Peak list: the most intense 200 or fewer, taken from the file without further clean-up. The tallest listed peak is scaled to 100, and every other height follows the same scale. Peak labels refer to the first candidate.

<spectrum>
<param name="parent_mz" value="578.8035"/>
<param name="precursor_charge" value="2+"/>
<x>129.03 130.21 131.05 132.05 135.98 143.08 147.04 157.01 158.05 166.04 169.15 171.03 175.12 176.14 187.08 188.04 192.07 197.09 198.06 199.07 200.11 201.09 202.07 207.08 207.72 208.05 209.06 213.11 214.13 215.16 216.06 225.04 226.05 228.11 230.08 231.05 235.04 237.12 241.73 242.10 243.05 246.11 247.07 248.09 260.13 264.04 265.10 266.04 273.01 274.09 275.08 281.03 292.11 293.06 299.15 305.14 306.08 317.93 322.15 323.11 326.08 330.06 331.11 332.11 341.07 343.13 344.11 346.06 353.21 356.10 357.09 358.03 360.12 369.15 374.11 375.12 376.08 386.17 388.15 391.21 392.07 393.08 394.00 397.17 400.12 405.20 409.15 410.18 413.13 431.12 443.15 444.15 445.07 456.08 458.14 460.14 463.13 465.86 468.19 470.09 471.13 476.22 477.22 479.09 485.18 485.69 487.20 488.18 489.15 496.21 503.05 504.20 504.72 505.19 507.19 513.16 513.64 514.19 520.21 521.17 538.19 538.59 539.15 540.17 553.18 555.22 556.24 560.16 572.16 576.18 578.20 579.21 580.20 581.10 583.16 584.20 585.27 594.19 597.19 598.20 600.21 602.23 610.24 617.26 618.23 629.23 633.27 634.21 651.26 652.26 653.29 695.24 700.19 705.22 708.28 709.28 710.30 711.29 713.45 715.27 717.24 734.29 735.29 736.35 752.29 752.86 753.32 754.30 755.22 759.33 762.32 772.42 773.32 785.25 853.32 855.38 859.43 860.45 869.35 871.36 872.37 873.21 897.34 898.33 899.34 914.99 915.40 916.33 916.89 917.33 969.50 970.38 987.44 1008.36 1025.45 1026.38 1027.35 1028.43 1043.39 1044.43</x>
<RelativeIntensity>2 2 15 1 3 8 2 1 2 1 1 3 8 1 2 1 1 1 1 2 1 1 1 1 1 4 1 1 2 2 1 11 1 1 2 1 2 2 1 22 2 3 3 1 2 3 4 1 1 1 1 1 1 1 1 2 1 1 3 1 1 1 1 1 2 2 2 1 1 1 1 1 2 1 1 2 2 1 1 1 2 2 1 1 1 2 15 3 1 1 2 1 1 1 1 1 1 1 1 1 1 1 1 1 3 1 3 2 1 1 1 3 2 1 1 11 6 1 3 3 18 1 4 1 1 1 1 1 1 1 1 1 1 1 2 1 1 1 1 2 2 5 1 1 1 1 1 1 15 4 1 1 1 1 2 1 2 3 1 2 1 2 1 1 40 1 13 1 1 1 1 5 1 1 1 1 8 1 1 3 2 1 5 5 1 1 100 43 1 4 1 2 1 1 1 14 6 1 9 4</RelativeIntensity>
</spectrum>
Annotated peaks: 175.12 (y1); 322.15 (y2); 409.15 (y3); 538.19 (y4); 651.26 (y5); 752.29 (y6); 915.40 (y7); 1043.39 (y8); 242.10 (b2); 405.20 (b3); 392.07 (y3-NH3); 520.21 (y4-H2O); 897.34 (y7-H2O); 1026.38 (y8-NH3); 513.16 (y8-H2O++); 225.04 (b2-NH3); 602.23 (b5-NH3); 214.13 (a2); 135.98 (immonium Y); 410.18 (y3 isotope); 652.26 (y5 isotope); 916.33 (y7 isotope); 1027.35 (y8-NH3 isotope); 1044.43 (y8 isotope)
Proposed peptides:
1. IQYTIESFR (high)
Formula: C53H81N13O16
Calculated monoisotopic mass: 1155.5924 Da
Precursor mass error: +0.0 ppm
From protein: Lipopolysaccharide assembly protein A domain-containing protein (Tery_1146, Q116R6)
Observed mass: 1155.592 Da
Order not shown by the fragments: none

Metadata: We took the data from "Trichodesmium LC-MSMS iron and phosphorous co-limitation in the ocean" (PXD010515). The sample material stems from Trichodesmium erythraeum IMS101. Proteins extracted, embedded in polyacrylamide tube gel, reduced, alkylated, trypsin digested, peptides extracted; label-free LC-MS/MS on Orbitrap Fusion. The sample: strain: IMS101. The proteins were cleaved with trypsin. The instrument in this experiment was Orbitrap Fusion. Fragment masses are of low resolution, good to about 0.5 m/z.